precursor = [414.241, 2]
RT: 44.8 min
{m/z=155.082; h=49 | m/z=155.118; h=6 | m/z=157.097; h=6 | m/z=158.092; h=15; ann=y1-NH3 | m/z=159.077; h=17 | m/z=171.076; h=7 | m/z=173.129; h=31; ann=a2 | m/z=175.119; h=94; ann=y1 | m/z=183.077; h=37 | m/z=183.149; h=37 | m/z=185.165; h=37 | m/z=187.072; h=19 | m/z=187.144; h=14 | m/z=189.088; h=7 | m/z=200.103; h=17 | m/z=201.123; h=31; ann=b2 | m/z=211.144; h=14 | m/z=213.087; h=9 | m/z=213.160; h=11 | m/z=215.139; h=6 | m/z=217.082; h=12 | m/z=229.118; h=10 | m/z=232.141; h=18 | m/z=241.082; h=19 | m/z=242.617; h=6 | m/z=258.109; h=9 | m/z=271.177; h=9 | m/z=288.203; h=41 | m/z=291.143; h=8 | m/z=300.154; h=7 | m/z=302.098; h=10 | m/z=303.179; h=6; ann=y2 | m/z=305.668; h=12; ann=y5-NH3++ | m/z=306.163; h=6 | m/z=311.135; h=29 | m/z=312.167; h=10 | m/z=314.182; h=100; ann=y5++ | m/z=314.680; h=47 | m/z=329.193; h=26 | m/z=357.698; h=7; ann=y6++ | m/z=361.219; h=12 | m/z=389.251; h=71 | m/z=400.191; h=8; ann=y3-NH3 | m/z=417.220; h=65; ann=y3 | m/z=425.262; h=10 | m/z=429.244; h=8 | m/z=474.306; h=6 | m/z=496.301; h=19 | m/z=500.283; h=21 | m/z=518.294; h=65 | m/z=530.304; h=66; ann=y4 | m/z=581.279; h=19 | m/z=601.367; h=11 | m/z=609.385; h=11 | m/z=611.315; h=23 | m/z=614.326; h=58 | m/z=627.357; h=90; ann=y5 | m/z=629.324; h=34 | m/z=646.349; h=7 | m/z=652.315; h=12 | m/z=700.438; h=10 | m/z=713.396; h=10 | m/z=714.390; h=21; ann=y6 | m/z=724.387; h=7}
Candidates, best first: {"LSPLNQR": "99%"}
PTMs: none
Elemental formula: C35H62N12O11
Calculated mass: 826.4661 Da
Cleavages seen: 6 of 6
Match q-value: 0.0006
Source protein: Oligopeptide/dipeptide uptake family ABC transporter, permease protein (yejE, Q5LMM8)
Location: 3-9
Neutral mass: 826.467 Da
Stretches of unproven order: none

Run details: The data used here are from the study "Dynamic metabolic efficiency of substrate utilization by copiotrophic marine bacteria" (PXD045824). Species listed for the study: Alteromonas macleodii and Ruegeria pomeroyi DSS-3. Conditions of this sample: strain: DSS-3; material: cells; medium: acetate. Enzyme used for proteolysis: trypsin. Measurements were performed with Orbitrap Fusion as the instrument.